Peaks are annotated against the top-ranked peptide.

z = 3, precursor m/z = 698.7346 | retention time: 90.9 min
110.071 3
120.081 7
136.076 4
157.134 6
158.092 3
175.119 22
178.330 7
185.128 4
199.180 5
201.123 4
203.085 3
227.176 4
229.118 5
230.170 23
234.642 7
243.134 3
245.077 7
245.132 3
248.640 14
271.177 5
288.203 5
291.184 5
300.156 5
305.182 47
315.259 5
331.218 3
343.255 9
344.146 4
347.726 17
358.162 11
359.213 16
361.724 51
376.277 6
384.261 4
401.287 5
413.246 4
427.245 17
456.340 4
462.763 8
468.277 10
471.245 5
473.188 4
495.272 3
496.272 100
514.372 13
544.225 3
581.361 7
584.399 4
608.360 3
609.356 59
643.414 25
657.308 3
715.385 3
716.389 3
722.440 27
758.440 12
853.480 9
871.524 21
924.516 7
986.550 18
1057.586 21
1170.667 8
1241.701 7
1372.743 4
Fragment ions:
ion	m/z
Imm-H	110.071
internal-AL-CO	157.134
y1-NH3	158.092
y1	175.119
internal-AL	185.128
internal-LL-CO	199.180
internal-DL-CO	201.123
internal-MA	203.085
internal-LL	227.176
internal-DL	229.118
intact tag	230.170
internal-EL	243.134
internal-DE	245.077
internal-LM	245.132
b2++	248.640
y2-NH3	271.177
y2	288.203
internal-LAD	300.156
b3++	305.182
a1	331.218
internal-DLD	344.146
internal-LDE	358.162
b1	359.213
b4++	361.724
y3-NH3	384.261
y3	401.287
b5++	427.245
b6++	462.763
a2	468.277
internal-LDEL	471.245
internal-DLDE	473.188
internal-HLLM	495.272
b2	496.272
y4	514.372
a3	581.361
b3	609.356
y5	643.414
b4	722.440
y6	758.440
b5	853.480
y7	871.524
b6	924.516
y8	986.550
y9	1057.586
y10	1170.667
y11	1241.701
y12	1372.743
Top hit: [TMT6plex]-EHLLMALADLDELLIR
Confidence in the match: near certain, 99%
PTMs: a TMT 6/10/11-plex tag on the N-terminus
Calculated monoisotopic mass: 2093.1758 Da
Explained intensity: 87%
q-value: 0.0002
Source protein: Basement membrane-specific heparan sulfate proteoglycan core protein (HSPG2, P98160)
Location: 1479-1494
Organism: Homo sapiens
Residues the ladder does not order: none

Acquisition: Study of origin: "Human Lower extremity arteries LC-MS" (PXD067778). Sample origin: Homo sapiens. Conditions of this sample: material: lower extremity artery. Proteins were cut into peptides with trypsin. Mass spectrometer: TripleTOF 5600. Fragmentation method: HCD.